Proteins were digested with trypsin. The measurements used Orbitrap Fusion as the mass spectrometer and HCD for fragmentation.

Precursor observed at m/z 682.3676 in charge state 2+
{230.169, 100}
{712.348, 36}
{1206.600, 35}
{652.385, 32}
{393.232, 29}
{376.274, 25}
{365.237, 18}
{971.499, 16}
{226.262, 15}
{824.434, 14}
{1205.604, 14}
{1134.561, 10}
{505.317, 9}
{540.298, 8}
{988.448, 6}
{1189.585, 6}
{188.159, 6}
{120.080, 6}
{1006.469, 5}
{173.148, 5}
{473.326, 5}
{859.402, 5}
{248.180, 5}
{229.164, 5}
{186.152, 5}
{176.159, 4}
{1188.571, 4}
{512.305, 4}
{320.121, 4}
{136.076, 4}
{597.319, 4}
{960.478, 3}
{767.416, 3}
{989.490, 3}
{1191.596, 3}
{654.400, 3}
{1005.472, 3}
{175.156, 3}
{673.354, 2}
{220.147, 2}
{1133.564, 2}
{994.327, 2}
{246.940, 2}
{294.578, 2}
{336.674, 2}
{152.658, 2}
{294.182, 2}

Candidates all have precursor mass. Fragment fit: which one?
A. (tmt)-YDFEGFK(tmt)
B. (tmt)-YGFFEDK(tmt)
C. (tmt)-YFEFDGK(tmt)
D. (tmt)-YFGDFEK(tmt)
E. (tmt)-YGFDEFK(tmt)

D, sequence (tmt)-YFGDFEK(tmt). Ion matches (b and y): 4 for A, 6 for B, 6 for C, 12 for D and 8 for E.

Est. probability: 0.99
Ion assignments:
  120.080 F immonium
  136.076 Y immonium
  230.169 intact tag
  320.121 internal-FGD
  365.237 a1
  376.274 y1
  393.232 b1
  505.317 y2
  512.305 a2
  540.298 b2
  597.319 b3
  652.385 y3
  673.354 prec-H2O²⁺
  712.348 b4
  767.416 y4
  824.434 y5
  859.402 b5
  971.499 y6
  988.448 b6